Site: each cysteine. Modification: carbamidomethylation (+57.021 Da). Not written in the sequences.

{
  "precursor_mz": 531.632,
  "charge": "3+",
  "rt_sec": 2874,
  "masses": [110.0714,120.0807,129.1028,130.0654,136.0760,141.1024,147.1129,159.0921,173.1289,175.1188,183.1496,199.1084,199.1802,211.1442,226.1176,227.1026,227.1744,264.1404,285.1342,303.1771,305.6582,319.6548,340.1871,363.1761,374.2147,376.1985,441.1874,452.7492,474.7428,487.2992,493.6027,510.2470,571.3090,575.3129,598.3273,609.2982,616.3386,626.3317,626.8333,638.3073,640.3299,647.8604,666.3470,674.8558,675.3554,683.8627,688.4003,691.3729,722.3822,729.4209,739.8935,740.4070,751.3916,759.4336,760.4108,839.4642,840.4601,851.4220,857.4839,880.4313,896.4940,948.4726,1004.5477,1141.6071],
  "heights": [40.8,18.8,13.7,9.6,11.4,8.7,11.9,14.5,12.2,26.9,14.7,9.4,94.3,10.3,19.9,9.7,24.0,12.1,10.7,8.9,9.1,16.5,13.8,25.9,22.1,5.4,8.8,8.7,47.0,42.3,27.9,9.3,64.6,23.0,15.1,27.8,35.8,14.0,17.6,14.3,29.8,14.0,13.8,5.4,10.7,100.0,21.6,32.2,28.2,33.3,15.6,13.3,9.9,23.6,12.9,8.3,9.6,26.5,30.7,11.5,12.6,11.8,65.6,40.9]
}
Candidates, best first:
1. LLPQHFQLELAQR (0.99)
Modifications: none
Formula: C73H117N21O19
Monoisotopic mass: 1591.8835 Da
Share of listed intensity explained: 61%
Cleavages seen: 11 of 12
Peak assignments: H immonium 110.0714, F immonium 120.0807, y1 175.1188, internal LP-CO 183.1496, a2 199.1802, internal LP 211.1442, internal PQ 226.1176, b2 227.1744, internal HF 285.1342, y2 303.1771, internal PQH 363.1761, y3 374.2147, y4 487.2992, internal PQHF 510.2470, y9++ 571.3090, y5-H2O 598.3273, y5 616.3386, y10-H2O++ 626.3317, y10-H2O++ iso1 626.8333, internal PQHFQ 638.3073, y11-H2O++ 674.8558, y11-NH3++ 675.3554, y11++ 683.8627, y6 729.4209, y12++ 740.4070, internal PQHFQL 751.3916, y7-H2O 839.4642, y7-NH3 840.4601, y7 857.4839, y8 1004.5477, y9 1141.6071

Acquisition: Species: Homo sapiens. Frag. method: HCD.